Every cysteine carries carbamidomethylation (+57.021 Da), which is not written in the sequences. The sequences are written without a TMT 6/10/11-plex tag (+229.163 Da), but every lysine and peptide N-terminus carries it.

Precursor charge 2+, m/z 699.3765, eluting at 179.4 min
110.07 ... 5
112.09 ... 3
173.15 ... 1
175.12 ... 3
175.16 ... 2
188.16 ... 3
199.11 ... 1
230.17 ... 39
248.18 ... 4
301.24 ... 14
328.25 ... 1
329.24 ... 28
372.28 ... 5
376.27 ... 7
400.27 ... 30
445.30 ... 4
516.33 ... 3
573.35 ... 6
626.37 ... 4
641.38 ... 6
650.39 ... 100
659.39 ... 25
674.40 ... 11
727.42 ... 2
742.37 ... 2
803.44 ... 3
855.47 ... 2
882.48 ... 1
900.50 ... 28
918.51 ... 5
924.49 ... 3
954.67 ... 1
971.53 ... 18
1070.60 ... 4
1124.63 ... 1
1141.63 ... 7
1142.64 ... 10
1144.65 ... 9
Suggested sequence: VAPETGAS[+79.9663]K 99%
PTMs: phosphorylation on S8; Calculated mass: 1396.7369 Da; From protein: PGG domain-containing protein (CHLRE_12g543500v5, A8IY23); Location: 12-20; Protein's organism: Chlamydomonas reinhardtii; Residues the ladder does not order: P3-E4, G6-A7
Ion assignments: {"precursor-H3PO4(2+)": 650.39, "tag ion": 230.17, "b2": 400.27, "y7-H3PO4": 900.50, "b1": 329.24, "y8-H3PO4": 971.53, "a1": 301.24, "y5-H3PO4": 674.40, "y1": 376.27, "y4-H3PO4": 573.35, "a2": 372.28, "y2-H3PO4": 445.30, "b4": 626.37, "y3-H3PO4": 516.33, "b8-H3PO4": 924.49, "y6-H3PO4": 803.44, "b5": 727.42, "b7": 855.47}

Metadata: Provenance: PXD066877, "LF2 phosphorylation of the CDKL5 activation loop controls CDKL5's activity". The sample comes from Chlamydomonas reinhardtii. Conditions of this sample: method: TMT 6-plex, Q Exactive Plus. Peptides were generated by digestion with trypsin. For these spectra the fragmentation method was HCD.